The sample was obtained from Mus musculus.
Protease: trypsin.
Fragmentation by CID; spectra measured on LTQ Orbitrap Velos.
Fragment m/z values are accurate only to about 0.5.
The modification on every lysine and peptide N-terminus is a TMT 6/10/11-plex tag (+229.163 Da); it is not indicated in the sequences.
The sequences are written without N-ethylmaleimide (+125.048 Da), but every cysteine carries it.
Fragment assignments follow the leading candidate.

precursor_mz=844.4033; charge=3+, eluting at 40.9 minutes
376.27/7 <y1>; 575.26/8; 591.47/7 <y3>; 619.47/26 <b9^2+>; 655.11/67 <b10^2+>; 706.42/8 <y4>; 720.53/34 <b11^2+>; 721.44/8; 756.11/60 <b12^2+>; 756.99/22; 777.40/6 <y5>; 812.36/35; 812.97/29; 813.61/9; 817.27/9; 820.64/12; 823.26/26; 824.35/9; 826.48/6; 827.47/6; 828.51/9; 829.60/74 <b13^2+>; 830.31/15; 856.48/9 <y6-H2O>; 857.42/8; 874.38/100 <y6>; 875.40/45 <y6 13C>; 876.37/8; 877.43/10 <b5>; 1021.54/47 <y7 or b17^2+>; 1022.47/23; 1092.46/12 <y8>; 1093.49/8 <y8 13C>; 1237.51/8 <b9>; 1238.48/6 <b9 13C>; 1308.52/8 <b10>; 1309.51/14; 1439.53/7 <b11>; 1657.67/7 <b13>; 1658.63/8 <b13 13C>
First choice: MMQEQMTGAAMAM[+15.9949]PADTNK
Confidence: 0.99
Chemical formula: C97[13C]8H177N25[15N]2O34S5
Mass error: +4.6 ppm
Bond coverage: 10 of 18
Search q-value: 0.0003
Source protein: ER membrane protein complex subunit 3 (Emc3, Q99KI3)
Protein positions: 198-216
Protein's organism: Mus musculus